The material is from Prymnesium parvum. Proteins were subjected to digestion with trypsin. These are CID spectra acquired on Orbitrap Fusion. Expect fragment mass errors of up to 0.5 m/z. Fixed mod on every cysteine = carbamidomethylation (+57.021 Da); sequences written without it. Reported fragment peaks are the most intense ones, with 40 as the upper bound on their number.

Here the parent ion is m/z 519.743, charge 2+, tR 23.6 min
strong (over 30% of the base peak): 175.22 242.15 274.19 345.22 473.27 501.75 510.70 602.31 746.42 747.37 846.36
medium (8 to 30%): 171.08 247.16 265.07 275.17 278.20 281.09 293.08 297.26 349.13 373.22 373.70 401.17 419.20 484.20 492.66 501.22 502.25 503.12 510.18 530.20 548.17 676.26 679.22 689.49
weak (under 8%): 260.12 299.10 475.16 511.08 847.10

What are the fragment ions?
175.22 -> y1 +R, 274.19 -> y2 +V, 345.22 -> y3 +A, 473.27 -> y4 +Q, 602.31 -> y5 +E, 689.49 -> y6 +S, 746.42 -> y7 +G, 373.70 -> y7 2+, 293.08 -> b2 +EY, 419.20 -> b4-H2O, 548.17 -> b5-H2O, 676.26 -> b6-H2O, 747.37 -> b7-H2O, 846.36 -> b8-H2O, 265.07 -> a2, 510.70 -> precursor-H2O 2+

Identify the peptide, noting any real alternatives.
EYGSEQAVR, 99%

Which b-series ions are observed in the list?
b2.

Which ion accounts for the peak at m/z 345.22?
m/z 345.22 is assigned as y3, that is, the last 3 residues (AVR), charge 1+.

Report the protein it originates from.
Obg-like ATPase 1 (AB1Y20_012637, A0AB34IKV2), residues 357 to 365.